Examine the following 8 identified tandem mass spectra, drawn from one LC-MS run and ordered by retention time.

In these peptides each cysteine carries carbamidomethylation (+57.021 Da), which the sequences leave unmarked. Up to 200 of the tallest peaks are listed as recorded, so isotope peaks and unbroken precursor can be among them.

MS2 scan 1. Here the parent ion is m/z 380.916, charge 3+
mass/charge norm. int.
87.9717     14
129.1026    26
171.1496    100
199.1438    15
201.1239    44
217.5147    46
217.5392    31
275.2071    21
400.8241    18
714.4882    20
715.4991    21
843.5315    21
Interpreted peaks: y1-H2O = 129.1026 | a2 = 171.1496 | b2 = 199.1438 | y2 = 275.2071 | y7 = 714.4882 | y8 = 843.5315
Best hit: VVVEGVAIVKK, 0.90
Modified residues: none
Chemical formula: C53H97N13O14
Bond coverage: 4 of 10
Source protein: Large ribosomal subunit protein uL24 (rplX, Q8DS24)
Position in protein: 33-43

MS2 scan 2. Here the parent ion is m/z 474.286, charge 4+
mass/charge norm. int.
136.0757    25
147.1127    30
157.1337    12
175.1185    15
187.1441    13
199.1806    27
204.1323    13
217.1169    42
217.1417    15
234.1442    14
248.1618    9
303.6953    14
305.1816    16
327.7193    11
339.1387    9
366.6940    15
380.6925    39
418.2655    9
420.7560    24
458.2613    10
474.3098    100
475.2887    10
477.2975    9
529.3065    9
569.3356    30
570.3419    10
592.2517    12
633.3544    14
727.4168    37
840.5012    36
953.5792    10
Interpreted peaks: y1 = 147.1127 | a2 = 199.1806 | y2 = 204.1323 | y8^2 = 420.7560 | y9^2 = 477.2975 | b5 = 569.3356 | b5 iso1 = 570.3419 | y7 = 727.4168 | y8 = 840.5012 | y9 = 953.5792
Best hit: ILREGLSTAIIGRPNVGK, 0.90
Modified residues: none
Chemical formula: C83H148N26O24
Bond coverage: 6 of 17
Source protein: tRNA modification GTPase MnmE (mnmE, Q8DTT8)
Position in protein: 217-234

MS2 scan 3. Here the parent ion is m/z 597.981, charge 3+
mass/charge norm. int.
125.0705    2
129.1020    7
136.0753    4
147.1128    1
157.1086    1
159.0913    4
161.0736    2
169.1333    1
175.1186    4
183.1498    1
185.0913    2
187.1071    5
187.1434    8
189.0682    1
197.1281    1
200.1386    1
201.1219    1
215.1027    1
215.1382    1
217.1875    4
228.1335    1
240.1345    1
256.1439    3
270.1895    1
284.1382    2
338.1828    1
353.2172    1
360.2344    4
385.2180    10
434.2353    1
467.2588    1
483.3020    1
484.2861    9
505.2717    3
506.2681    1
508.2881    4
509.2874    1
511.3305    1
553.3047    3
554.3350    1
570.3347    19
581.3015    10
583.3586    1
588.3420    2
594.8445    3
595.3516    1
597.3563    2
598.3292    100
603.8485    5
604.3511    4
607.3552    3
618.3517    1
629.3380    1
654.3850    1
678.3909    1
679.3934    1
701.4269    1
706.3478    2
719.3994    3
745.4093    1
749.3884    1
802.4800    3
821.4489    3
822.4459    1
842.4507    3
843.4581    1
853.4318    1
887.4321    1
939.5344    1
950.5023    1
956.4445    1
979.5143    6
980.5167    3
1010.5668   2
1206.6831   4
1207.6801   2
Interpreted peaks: y1-H2O = 157.1086 | imm. W = 159.0913 | a2 = 161.0736 | y1 = 175.1186 | b2 = 189.0682 | y3 = 360.2344 | internal PVAHT = 506.2681 | y5-H2O = 570.3347 | y5 = 588.3420 | y11-H2O^2 = 594.8445 | y11-H2O^2 iso1 = 595.3516 | y11^2 = 603.8485 | y11^2 iso1 = 604.3511 | y6 = 701.4269 | y13^2 = 745.4093 | y7 = 802.4800 | y8 = 939.5344 | y9 = 1010.5668 | y11 = 1206.6831 | y11 iso1 = 1207.6801
Best hit: GMNPWPVAHTLLDGKR, 0.99
Modified residues: none
Chemical formula: C80H126N24O21S
Bond coverage: 10 of 15
Source protein: Methionyl-tRNA formyltransferase (fmt, Q8DVK4)
Position in protein: 227-242

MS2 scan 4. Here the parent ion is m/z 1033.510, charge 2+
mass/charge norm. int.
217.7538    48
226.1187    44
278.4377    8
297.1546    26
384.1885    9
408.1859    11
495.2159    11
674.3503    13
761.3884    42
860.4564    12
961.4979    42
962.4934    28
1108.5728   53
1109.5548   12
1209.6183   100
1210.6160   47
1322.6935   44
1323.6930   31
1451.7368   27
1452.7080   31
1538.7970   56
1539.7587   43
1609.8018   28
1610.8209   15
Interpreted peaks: internal PQ = 226.1187 | internal PQA = 297.1546 | internal SPQA = 384.1885 | y6 = 674.3503 | y7 = 761.3884 | y8 = 860.4564 | y9 = 961.4979 | y9 iso1 = 962.4934 | y10 = 1108.5728 | y11 = 1209.6183 | y11 iso1 = 1210.6160 | y12 = 1322.6935 | y12 iso1 = 1323.6930 | y13 = 1451.7368 | y14 = 1538.7970 | y15 = 1609.8018
Best hit: GSSPQASEITFTVSSNGQLR, 0.99
Modified residues: none
Chemical formula: C86H140N26O33
Bond coverage: 10 of 19
Source protein: Lipoprotein (IGS65_005410, A0AAX1K101)
Position in protein: 99-118

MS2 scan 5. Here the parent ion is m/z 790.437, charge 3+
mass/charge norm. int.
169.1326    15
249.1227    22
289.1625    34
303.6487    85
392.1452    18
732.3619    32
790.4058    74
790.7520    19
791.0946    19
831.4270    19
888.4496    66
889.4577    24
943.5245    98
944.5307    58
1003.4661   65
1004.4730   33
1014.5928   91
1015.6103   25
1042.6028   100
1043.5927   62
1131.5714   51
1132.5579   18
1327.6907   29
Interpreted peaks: y2 = 289.1625 | y6 = 732.3619 | y7 = 831.4270 | y8 = 888.4496 | y8 iso1 = 889.4577 | b8 = 943.5245 | b8 iso1 = 944.5307 | y9 = 1003.4661 | y9 iso1 = 1004.4730 | b9 = 1042.6028 | y10 = 1131.5714 | y12 = 1327.6907
Best hit: VLVRVDFNVPVKDGVITNDNR, 0.90
Modified residues: none
Chemical formula: C104H173N31O32
Bond coverage: 8 of 20
Source protein: Phosphoglycerate kinase (pgk, Q8DVV2)
Position in protein: 16-36

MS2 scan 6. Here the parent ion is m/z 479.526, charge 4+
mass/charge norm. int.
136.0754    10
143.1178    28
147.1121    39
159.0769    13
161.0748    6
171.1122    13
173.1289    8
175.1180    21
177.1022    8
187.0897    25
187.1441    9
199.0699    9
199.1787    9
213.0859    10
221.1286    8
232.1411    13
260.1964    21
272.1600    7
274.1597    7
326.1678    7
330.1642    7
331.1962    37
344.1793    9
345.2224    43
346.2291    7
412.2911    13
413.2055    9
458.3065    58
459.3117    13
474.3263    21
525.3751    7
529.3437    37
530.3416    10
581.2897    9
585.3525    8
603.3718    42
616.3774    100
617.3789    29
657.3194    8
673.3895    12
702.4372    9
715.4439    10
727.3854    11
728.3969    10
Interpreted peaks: y1 = 147.1121 | y3^2 = 187.1441 | y2 = 260.1964 | b4 = 412.2911 | b5 = 525.3751 | y6 = 727.3854
Best hit: KGILLTGSTGFLGCHLLK, 0.90
Modified residues: only the fixed ones
Chemical formula: C87H147N23O23S
Bond coverage: 6 of 17
Source protein: Bacitracin synthetase (bacD, Q8DTJ8)
Position in protein: 1098-1115

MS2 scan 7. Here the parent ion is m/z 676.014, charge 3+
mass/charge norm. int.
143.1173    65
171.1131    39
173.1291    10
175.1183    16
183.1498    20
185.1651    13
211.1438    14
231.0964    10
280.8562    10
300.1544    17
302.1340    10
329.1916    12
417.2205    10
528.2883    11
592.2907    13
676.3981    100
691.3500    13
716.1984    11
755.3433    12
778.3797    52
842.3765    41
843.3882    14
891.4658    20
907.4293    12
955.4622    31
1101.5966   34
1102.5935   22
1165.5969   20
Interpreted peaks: a2 = 143.1173 | b2 = 171.1131 | y1 = 175.1183 | internal PI-CO = 183.1498 | internal PI = 211.1438 | internal TE = 231.0964 | b3 = 300.1544 | internal TEA = 302.1340 | y3-CH4SO = 329.1916 | y5-CH4SO = 528.2883 | y5 = 592.2907 | y6-CH4SO = 691.3500 | y6 = 755.3433 | y7-CH4SO = 778.3797 | y7 = 842.3765 | y8-CH4SO = 891.4658 | y8 = 955.4622 | y10-CH4SO = 1101.5966 | y10-CH4SO iso1 = 1102.5935 | y10 = 1165.5969
Best hit: GIELTEAFPIISYAQAM[Oxidation]R, 0.90
Modified residues: oxidation on M17
Chemical formula: C91H144N22O28S
Bond coverage: 8 of 17
Source protein: Aspartate--tRNA(Asp/Asn) ligase (aspS1, Q8DSG3)
Position in protein: 262-279

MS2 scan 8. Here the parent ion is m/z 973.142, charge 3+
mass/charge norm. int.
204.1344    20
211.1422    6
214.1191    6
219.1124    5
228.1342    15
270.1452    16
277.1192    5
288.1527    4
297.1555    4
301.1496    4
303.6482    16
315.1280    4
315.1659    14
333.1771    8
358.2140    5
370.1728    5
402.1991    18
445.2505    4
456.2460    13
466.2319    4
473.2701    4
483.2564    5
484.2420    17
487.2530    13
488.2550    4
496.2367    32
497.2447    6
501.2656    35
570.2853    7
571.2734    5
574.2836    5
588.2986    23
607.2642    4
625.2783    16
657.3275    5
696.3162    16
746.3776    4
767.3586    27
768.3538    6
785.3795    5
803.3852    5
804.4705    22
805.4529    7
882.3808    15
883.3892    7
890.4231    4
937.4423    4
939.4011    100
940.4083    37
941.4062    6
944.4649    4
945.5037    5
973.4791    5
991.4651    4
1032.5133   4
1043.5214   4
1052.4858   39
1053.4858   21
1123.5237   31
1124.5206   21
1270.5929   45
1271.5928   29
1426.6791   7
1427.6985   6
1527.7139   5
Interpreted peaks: y2 = 204.1344 | internal PL = 211.1422 | internal NV = 214.1191 | internal FA = 219.1124 | internal IN = 228.1342 | b3-H2O = 270.1452 | internal FE = 277.1192 | b3 = 288.1527 | internal NVS = 301.1496 | internal GDAA = 315.1280 | y3-H2O = 315.1659 | y3 = 333.1771 | internal PLF = 358.2140 | b4 = 402.1991 | a5 = 473.2701 | b5-H2O = 483.2564 | b5-NH3 = 484.2420 | internal PLFE = 487.2530 | internal PLFE iso1 = 488.2550 | y4 = 496.2367 | y4 iso1 = 497.2447 | b5 = 501.2656 | b6-H2O = 570.2853 | b6-NH3 = 571.2734 | b6 = 588.2986 | y5-H2O = 607.2642 | y5 = 625.2783 | y6 = 696.3162 | y7 = 767.3586 | y8 = 882.3808 | y8 iso1 = 883.3892 | y9 = 939.4011 | y9 iso1 = 940.4083 | y9 iso2 = 941.4062 | b9 = 945.5037 | y10 = 1052.4858 | y10 iso1 = 1053.4858 | y11 = 1123.5237 | y11 iso1 = 1124.5206 | y12 = 1270.5929 | y12 iso1 = 1271.5928 | y14 = 1426.6791 | y15 = 1527.7139
Best hit: SSINVSPLFETSQTGVFAIGDAAEYEGK, 0.99
Modified residues: none
Chemical formula: C129H197N31O46
Bond coverage: 18 of 27
Source protein: Ferredoxin--NADP reductase (SMU_869, Q8DUN5)
Position in protein: 272-299

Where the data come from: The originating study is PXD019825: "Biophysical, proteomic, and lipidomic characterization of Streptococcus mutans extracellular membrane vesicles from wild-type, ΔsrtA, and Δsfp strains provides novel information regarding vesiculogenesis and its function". The biological source of the sample is Streptococcus mutans serotype C. Conditions of this sample: material: cytoplasmic membrane; medium: Terleckyj defined medium; genotype: srtA deletion. Enzymatic digestion was performed using trypsin. MS instrument: Q Exactive HF.